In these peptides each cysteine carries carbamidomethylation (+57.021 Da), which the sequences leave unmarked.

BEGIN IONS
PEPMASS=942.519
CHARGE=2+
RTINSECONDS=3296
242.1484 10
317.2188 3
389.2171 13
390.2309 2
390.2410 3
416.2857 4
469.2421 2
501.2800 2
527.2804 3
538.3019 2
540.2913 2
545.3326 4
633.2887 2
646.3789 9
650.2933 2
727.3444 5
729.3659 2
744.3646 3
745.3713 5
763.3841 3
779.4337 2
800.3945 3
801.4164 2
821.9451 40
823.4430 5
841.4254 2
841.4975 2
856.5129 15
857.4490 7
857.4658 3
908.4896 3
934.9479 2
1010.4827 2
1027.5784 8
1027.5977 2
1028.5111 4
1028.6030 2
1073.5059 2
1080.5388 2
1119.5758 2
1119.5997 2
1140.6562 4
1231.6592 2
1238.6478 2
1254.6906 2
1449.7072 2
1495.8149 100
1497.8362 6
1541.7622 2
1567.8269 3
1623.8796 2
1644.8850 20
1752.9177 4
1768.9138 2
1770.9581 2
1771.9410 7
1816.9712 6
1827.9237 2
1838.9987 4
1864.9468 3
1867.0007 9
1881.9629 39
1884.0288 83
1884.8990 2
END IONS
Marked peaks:
242.1484 → b(2)
317.2188 → y(3)
389.2171 → b(3)
416.2857 → y(4)
469.2421 → b(4)-NH3
545.3326 → y(5)
646.3789 → y(6)
727.3444 → b(7)-NH3
744.3646 → b(7)
821.9451 → y(16) 2+
856.5129 → y(8)
857.4490 → b(8)
1027.5784 → y(10)
1028.5111 → b(10)
1140.6562 → y(11)
1238.6478 → b(12)
1254.6906 → y(12)
1495.8149 → y(15)
1567.8269 → b(15)
1752.9177 → y(17)-H2O
1770.9581 → y(17)
1884.0288 → precursor
Rank 1: IQFPSGNIGNPITEVIGK (confidence 99%)
Modified residues: none; Formula: C85H138N22O26; Theoretical neutral mass: 1883.0153 Da; Backbone bonds with an ion: 11 of 17; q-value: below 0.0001; Measured neutral mass: 1883.023 Da; Order taken from the database: P4-G6, G9-N10, P11-I12, I16-K18

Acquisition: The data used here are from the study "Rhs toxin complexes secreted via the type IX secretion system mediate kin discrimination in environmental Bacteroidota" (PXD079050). Source species: Chryseobacterium nematophagum. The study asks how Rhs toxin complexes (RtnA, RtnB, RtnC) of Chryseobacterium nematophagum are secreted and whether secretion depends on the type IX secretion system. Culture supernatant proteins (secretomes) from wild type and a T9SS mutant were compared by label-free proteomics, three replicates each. Conditions of this sample: material: culture supernatant (secreted proteins); time: overnight culture; extract: TCA precipitation. Digested with trypsin. The instrument used was timsTOF HT.